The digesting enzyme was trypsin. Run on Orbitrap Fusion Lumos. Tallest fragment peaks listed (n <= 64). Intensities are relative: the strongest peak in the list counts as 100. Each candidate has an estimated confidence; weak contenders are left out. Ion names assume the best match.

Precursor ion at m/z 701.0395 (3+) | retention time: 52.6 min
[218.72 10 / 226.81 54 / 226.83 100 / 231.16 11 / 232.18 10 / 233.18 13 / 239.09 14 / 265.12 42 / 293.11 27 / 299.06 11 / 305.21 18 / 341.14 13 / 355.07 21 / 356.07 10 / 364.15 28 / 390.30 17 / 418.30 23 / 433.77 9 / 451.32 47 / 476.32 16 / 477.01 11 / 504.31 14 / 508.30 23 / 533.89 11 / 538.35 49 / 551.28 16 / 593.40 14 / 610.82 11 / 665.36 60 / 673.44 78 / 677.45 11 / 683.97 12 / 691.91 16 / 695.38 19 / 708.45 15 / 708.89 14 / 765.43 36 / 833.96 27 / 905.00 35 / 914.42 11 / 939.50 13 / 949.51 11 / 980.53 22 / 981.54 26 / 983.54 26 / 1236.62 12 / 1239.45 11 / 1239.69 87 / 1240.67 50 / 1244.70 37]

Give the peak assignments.
451.32 [y1 +K(tmtpro)], 538.35 [y2 +S], 708.45 [y4 +GL], 708.89 [y9²⁺], 765.43 [y10²⁺ +L], 833.96 [y11²⁺ +H], 905.00 [y13²⁺ +AA], 293.11 [b2 +YE], 364.15 [b3 +A], 551.28 [b9²⁺], 983.54 [y6-NH3], 265.12 [a2], 305.21 [intact tag]

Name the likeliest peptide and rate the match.
YEAAHLRPYYEGLSK(tmtpro)
Confidence in the match: 99%
Other contenders: none close